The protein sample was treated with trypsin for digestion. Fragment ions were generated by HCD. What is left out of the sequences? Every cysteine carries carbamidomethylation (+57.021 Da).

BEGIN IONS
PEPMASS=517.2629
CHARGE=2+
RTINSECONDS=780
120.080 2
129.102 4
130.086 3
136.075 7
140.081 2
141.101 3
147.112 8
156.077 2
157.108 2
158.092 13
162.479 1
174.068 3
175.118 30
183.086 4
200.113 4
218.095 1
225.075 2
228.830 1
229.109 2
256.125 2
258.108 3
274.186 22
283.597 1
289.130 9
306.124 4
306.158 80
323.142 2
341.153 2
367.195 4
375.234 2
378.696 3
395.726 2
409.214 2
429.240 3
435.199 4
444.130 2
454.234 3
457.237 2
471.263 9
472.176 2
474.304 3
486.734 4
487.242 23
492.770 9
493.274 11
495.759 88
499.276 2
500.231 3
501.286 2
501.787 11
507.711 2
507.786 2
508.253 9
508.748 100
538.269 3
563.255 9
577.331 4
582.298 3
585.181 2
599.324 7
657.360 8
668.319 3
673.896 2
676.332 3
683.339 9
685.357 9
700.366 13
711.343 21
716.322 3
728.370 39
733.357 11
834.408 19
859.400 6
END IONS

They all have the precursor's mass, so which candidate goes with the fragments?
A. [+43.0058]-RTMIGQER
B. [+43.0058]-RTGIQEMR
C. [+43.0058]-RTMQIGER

B, i.e. [+43.0058]-RTGIQEMR.

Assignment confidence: very high, 99%
Peak annotations:
y1: 175.118
y2: 306.158
y3: 435.199
y4: 563.255
y5: 676.332
y6: 733.357
y7: 834.408
b1: 200.113
b4: 471.263
b5: 599.324
b6: 728.370
b7: 859.400
y1-H2O: 157.108
y1-NH3: 158.092
y2-NH3: 289.130
y6-NH3: 716.322
b3-NH3: 341.153
b4-NH3: 454.234
b5-NH3: 582.298
b6-NH3: 711.343
a6: 700.366
p-H2O++: 508.253
p-NH3++: 508.748
internal-QE: 258.108